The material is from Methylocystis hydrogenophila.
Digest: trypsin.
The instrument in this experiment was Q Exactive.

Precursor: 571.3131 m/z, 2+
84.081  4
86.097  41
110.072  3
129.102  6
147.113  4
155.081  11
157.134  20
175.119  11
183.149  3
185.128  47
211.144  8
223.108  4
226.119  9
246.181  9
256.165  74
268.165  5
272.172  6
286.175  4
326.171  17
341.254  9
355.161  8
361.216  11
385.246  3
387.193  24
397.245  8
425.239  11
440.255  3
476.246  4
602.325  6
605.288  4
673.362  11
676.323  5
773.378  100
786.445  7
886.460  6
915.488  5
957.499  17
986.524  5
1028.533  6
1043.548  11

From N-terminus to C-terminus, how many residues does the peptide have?
Residues: 11.

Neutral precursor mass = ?
Multiplying (m/z − 1.00728) by 2 gives a neutral mass of 1140.612 Da.

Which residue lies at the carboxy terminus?
R, that is, arginine.

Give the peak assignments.
y1 = 175.119, y3 = 361.216, y4 = 476.246, y5 = 605.288, y6 = 676.323, y7 = 773.378, y7²⁺ = 387.193, y8 = 886.460, y9 = 957.499, y10 = 1028.533, b2 = 185.128, b3 = 256.165, a2 = 157.134, LP-CO internal = 183.149, LP internal = 211.144, Imm-L/I = 86.097

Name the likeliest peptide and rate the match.
IAALPAEDSVR
Estimated confidence: 99%

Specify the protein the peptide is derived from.
DUF2478 domain-containing protein (F7D13_00755, A0ABX6EFN2, Methylocystis rosea), residues 25 to 35; it is shared, with other genes numbering 1.